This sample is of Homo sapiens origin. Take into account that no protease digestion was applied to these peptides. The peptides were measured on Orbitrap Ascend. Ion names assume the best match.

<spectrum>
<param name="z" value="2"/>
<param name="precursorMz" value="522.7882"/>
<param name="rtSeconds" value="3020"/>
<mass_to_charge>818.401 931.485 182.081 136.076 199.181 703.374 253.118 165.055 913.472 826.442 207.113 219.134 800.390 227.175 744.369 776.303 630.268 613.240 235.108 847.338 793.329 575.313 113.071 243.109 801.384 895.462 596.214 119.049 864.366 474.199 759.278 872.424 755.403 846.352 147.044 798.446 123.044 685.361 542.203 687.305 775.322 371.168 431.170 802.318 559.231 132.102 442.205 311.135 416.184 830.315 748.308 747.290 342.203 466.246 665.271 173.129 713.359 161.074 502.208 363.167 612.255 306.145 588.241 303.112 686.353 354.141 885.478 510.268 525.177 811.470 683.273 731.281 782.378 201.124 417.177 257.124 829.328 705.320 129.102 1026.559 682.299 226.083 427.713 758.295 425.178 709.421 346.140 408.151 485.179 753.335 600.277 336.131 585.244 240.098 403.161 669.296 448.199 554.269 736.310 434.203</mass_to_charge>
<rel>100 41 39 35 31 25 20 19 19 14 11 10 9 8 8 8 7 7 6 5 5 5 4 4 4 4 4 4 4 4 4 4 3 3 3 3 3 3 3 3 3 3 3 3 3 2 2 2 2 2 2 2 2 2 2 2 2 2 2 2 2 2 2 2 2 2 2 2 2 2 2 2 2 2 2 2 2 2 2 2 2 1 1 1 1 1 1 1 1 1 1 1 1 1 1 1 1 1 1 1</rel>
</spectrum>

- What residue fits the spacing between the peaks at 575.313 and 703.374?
  The distance between the peaks is 128.061, which fits the residue mass of glutamine (Q), 128.059.

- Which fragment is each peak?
  y_1 +I (132.102) | y_2 +S (219.134) | y_5 +REA (575.313) | y_6 +Q (703.374) | y_7 +D (818.401) | y_8 +L (931.485) | y_8²⁺ (466.246) | b_2 +IL (227.175) | b_3 +D (342.203) | b_6 +QRE (755.403) | b_7 +A (826.442) | b_8 +S (913.472) | y_2-H2O (201.124) | y_6-H2O (685.361) | y_6-NH3 (686.353) | y_7-H2O (800.390) | b_8-H2O (895.462) | a_2 (199.181) | a_7 (798.446) | a_8 (885.478)

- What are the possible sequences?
  ILDQREASI
Estimated probability: 0.99
Probable second peptide in the scan: GMNQQAYAY, 2+, precursor 523.22. Ions: y_1 (182.081) | y_2 (253.118) | b_3 (303.112) | y_3 (416.184) | b_4 (431.170) | b_5 (559.231) | b_6 (630.268) | b_7 (793.329) | b_8 (864.366)